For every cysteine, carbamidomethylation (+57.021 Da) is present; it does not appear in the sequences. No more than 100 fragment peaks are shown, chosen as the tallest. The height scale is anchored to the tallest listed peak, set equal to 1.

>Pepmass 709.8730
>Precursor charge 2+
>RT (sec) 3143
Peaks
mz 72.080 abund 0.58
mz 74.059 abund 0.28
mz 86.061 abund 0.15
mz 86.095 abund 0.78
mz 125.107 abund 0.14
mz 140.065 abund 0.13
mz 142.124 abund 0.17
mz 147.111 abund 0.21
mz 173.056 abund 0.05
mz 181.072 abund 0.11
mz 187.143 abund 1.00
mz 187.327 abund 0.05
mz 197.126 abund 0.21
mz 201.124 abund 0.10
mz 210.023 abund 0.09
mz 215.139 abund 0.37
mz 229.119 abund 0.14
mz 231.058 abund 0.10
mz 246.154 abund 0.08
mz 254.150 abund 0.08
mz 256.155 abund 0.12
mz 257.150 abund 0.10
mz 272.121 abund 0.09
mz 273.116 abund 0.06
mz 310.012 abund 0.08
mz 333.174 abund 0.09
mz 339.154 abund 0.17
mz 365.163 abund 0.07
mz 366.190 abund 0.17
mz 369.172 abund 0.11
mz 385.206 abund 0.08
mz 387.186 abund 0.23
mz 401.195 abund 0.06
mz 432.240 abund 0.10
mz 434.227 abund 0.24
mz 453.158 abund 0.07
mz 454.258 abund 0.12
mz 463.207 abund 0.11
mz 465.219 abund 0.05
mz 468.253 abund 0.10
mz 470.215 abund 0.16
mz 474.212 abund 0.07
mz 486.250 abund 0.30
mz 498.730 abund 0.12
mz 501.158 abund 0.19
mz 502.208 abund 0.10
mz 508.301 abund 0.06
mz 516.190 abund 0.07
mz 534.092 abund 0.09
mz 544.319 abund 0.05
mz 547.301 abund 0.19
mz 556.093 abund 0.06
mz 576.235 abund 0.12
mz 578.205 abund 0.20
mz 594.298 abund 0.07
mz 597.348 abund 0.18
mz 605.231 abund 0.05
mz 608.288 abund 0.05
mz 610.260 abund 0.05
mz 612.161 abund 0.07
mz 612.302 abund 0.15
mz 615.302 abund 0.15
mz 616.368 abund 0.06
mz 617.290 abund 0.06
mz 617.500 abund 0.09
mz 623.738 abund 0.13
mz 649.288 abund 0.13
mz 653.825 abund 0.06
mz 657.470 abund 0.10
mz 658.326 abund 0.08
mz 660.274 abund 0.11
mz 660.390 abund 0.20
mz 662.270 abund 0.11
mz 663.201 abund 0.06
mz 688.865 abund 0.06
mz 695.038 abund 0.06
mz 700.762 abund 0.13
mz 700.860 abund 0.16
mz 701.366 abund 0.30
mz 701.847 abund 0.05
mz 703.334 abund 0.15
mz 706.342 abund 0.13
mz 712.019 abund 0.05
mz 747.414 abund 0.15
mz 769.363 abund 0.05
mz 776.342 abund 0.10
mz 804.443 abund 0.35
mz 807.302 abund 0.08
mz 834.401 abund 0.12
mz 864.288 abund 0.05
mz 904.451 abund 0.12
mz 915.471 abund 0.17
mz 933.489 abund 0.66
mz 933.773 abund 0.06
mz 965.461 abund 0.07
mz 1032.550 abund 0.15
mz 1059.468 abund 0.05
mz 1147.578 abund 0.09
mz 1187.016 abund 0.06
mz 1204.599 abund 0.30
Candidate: LTGDVEGSLIEGTK
Confidence: 99%
Alternatives: none
Backbone bonds with an ion: 10 of 13
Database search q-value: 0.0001
From protein: phosphoserine phosphatase (serB, I3R8R1)
Location: 128-141
Annotation:
immonium V	72.080
immonium T	74.059
immonium L/I	86.095
y1+	147.111
GD internal	173.056
a2+	187.143
b2-H2O+	197.126
SL internal	201.124
b2+	215.139
VE internal	229.119
b3-H2O+	254.150
GDV internal	272.121
b4-H2O+	369.172
b4+	387.186
y4+	434.227
b5-H2O+	468.253
b5+	486.250
y5+	547.301
y12-NH3++	594.298
b6+	615.302
y6+	660.390
p-H2O++	700.860
p-NH3++	701.366
y7+	747.414
y8+	804.443
y9-H2O+	915.471
y9+	933.489
y10+	1032.550
y11+	1147.578
y12+	1204.599

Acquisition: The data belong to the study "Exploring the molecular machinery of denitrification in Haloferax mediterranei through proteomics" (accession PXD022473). The sample was taken from Haloferax mediterranei ATCC 33500. The sample: strain: R-4 (ATCC 33500); material: membrane fraction (detergent micelles); genotype: wild type; treatment: anaerobic with 50 mM nitrate (denitrifying); time: 6 days anaerobic incubation; medium: 20% salt water with 0.5% yeast extract; extract: Triton X-100 solubilised membrane proteins; method: reversed-phase peptide LC, positive ESI QTOF, Auto MS/MS. Proteolytic enzyme: trypsin. The technique used to fragment the peptides was CID.